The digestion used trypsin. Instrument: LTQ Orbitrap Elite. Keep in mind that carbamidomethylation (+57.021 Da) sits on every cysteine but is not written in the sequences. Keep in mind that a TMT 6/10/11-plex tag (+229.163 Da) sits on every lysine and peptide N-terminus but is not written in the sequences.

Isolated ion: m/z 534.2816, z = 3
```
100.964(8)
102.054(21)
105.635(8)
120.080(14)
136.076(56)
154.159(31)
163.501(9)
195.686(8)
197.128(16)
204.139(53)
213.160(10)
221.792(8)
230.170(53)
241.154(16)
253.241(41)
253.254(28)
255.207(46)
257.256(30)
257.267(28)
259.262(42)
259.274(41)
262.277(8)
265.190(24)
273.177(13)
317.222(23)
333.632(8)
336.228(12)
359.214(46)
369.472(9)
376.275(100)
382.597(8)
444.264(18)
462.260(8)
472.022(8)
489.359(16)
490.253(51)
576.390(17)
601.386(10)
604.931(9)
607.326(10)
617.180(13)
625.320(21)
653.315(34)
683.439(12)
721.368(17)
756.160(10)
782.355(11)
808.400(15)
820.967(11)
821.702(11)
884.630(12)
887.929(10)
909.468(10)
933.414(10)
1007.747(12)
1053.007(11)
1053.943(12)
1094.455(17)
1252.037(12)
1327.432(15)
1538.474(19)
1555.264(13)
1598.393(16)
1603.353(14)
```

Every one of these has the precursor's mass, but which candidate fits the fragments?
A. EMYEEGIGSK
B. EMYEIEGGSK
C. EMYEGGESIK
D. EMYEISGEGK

C
Count of matched b and y ions: 5 for A, 5 for B, 7 for C and 5 for D.

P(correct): 99%
Annotated peaks: 102.054: E immonium | 136.076: Y immonium | 230.170: tag ion | 359.214: b1 | 376.275: y1 | 462.260: a2 | 489.359: y2 | 490.253: b2 | 576.390: y3 | 625.320: a3 | 653.315: b3 | 782.355: b4 | 1094.455: b8-18